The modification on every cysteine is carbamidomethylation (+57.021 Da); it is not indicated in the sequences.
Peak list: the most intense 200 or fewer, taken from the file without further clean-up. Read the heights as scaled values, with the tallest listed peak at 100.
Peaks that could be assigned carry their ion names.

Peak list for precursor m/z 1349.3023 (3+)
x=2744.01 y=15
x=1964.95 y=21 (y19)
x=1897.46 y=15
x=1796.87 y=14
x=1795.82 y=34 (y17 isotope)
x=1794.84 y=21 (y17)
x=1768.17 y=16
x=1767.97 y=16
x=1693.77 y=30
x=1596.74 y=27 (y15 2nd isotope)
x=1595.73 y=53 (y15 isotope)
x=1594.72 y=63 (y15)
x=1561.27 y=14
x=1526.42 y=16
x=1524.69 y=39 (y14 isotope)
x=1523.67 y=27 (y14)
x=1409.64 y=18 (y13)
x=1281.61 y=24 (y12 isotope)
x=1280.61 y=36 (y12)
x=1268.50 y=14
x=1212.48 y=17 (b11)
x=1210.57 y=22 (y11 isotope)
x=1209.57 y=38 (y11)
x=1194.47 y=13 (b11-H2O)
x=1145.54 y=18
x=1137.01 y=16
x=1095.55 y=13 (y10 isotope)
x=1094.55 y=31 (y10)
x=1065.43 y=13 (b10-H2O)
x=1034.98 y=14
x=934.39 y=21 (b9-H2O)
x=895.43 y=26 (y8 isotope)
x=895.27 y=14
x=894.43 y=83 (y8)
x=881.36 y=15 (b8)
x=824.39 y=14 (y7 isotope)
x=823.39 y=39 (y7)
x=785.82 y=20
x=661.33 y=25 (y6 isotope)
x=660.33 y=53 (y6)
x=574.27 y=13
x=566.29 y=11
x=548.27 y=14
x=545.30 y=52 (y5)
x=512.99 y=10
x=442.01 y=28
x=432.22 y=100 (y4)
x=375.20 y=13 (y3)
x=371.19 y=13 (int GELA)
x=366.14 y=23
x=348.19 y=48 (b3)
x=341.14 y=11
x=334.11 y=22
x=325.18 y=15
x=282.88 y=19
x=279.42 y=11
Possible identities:
- SFIMGTDEAMESELGLGELAGLTVANEADSLAYDIGNNK (high, 90%)
Elemental formula: C172H273N43O65S2
Matched intensity: 71%
Protein: Striatin (STRN, A0A671UC45)
Residues: 417-455
Measured neutral mass: 4044.885 Da
Residues whose order the peaks leave open: S1-I3, M4-E8, A9-E11, S12-A20, G21-L22, T23-V24, S30-L31, N37-K39

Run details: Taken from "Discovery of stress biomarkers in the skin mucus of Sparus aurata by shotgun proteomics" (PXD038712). Sample from Sparus aurata. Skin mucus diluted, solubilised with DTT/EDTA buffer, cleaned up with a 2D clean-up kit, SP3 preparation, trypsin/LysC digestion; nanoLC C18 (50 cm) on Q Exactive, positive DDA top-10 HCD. Recorded for this sample: material: skin mucus; treatment: hypoxia. Proteins were proteolysed with trypsin. Tandem mass spectra were obtained on Q Exactive.